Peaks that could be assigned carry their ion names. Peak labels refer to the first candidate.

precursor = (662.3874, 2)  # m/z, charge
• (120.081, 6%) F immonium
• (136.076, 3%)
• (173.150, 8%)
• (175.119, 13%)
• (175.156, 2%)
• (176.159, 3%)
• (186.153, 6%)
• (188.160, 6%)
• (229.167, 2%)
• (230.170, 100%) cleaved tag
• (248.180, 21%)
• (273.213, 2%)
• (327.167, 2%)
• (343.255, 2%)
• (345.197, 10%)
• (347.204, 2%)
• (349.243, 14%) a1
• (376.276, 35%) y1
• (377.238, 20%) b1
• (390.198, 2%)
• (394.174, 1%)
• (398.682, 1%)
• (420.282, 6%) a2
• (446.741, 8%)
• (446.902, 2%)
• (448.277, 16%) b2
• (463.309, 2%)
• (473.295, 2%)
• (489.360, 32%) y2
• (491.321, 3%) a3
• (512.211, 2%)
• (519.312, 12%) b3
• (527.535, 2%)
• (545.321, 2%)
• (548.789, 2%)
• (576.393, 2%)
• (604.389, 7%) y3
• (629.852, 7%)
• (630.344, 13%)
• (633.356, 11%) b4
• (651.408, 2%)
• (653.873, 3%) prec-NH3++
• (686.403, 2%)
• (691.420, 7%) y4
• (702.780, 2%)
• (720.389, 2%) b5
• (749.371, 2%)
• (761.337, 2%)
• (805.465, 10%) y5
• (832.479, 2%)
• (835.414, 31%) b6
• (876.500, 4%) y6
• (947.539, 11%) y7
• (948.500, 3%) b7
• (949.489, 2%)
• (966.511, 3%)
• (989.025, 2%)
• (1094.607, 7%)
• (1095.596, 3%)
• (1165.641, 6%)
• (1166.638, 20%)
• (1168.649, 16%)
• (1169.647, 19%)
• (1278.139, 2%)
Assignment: [+229.1629]-FAANSDLK[+229.1629]
Match confidence: 99%
Chemical formula: C54[13C]8H100N12[15N]2O17 | Matched intensity: 60% | Backbone bonds with an ion: 7 of 7 | Protein: ADP-dependent glucokinase (ADPGK, Q9BRR6) | Location: 167-174 | Protein's organism: Homo sapiens | Neutral mass: 1322.760 Da | Stretches of unproven order: none

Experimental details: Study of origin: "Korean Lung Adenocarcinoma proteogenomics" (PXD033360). Taxonomy: Homo sapiens. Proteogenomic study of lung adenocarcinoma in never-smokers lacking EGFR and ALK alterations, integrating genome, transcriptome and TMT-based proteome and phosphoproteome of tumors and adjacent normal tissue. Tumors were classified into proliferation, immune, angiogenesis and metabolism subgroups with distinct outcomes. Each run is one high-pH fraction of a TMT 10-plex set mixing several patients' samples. Conditions of this sample: material: lung tissue; clinical group: never-smoker lung adenocarcinoma without EGFR or ALK alteration; extract: tryptic peptides, high-pH reversed-phase fraction, global proteome; fraction: 7. Proteolytic enzyme: trypsin. Peptides were fragmented with HCD and the spectra were recorded on Q Exactive.